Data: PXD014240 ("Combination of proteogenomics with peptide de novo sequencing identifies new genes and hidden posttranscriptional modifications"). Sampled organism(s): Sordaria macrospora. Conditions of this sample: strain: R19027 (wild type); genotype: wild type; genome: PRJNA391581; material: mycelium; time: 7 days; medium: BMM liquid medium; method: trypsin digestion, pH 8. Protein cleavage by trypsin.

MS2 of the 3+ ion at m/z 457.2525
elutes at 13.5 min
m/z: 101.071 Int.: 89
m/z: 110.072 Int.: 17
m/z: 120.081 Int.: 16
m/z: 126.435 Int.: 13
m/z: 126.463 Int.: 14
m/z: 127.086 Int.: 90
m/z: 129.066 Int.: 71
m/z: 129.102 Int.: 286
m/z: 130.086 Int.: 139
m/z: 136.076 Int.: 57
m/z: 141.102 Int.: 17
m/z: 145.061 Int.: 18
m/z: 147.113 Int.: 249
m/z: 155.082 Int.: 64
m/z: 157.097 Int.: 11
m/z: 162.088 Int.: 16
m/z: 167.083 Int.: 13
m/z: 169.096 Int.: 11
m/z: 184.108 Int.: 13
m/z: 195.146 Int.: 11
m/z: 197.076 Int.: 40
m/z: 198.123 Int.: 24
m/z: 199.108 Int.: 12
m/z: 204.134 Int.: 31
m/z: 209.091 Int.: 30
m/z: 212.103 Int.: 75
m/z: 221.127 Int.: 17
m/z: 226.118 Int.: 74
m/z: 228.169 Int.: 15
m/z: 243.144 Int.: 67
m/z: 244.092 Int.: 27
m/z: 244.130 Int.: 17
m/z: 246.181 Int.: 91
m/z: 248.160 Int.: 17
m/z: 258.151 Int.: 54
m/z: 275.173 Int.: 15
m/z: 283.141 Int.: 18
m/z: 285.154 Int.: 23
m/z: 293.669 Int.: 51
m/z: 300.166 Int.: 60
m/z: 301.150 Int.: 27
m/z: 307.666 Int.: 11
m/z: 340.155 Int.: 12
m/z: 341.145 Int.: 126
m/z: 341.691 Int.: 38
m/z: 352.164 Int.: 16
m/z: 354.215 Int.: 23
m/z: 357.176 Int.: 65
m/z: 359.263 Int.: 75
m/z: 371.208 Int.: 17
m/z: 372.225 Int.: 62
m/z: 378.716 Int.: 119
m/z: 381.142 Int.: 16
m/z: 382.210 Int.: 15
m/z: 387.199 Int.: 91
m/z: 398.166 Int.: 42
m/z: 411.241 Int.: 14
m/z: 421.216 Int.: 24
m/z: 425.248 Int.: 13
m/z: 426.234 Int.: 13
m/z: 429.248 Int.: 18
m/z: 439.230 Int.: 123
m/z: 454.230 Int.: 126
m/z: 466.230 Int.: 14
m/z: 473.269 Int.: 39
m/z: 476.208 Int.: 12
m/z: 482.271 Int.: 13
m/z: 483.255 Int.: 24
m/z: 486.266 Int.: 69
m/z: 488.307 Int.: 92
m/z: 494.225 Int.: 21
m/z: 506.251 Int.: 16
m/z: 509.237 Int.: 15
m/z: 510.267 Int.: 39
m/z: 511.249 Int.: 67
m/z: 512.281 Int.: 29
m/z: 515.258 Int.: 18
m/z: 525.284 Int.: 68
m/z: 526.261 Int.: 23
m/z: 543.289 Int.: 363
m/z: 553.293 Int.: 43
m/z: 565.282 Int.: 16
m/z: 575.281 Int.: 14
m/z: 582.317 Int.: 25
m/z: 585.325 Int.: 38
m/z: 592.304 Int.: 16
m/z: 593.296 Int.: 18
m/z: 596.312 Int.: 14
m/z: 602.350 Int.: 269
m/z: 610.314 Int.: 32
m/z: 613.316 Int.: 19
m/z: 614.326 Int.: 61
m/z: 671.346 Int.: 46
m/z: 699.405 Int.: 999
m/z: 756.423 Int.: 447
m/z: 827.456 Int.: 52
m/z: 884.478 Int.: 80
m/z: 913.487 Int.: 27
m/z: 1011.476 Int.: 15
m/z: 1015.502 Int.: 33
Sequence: NKSGVGAGPNELVK, probability 0.98
Chemical formula: C58H100N18O20 | Precursor mass error: -0.3 ppm | Intensity explained: 78% | Bonds covered: 11 of 13 | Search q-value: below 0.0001 | Source protein: Glucan 1,3-beta-glucosidase (SMACR_08936, A0A8S8ZNZ9) | Protein positions: 146-159 | Organism: Sordaria macrospora | Order taken from the database: N1-K2, S3-G4
Assigned peaks: {"internal GA-CO": 101.071, "internal GP-CO": 127.086, "internal GA": 129.066, "y1-H2O": 129.102, "y1-NH3": 130.086, "internal SG": 145.061, "y1": 147.113, "internal GP": 155.082, "internal GV": 157.097, "internal PN-CO": 184.108, "internal PN": 212.103, "b2-NH3": 226.118, "y2-H2O": 228.169, "b2": 243.144, "internal NE": 244.092, "internal SGV": 244.130, "y2": 246.181, "internal GAGP": 283.141, "internal GVGA": 285.154, "internal SGVG": 301.150, "b7++": 307.666, "internal PNE": 341.145, "y6-NH3++": 341.691, "internal NEL": 357.176, "y3": 359.263, "internal KSGV": 372.225, "y7++": 378.716, "b4": 387.199, "internal GPNE": 398.166, "internal PNEL": 454.230, "b5": 486.266, "y4": 488.307, "b11++": 506.251, "y11-NH3++": 512.281, "b6-H2O": 525.284, "b6-NH3": 526.261, "b6": 543.289, "y5-NH3": 585.325, "b7-H2O": 596.312, "y5": 602.350, "b7": 614.326, "b8": 671.346, "y6": 699.405, "y7": 756.423, "y8": 827.456, "y9": 884.478, "b11": 1011.476}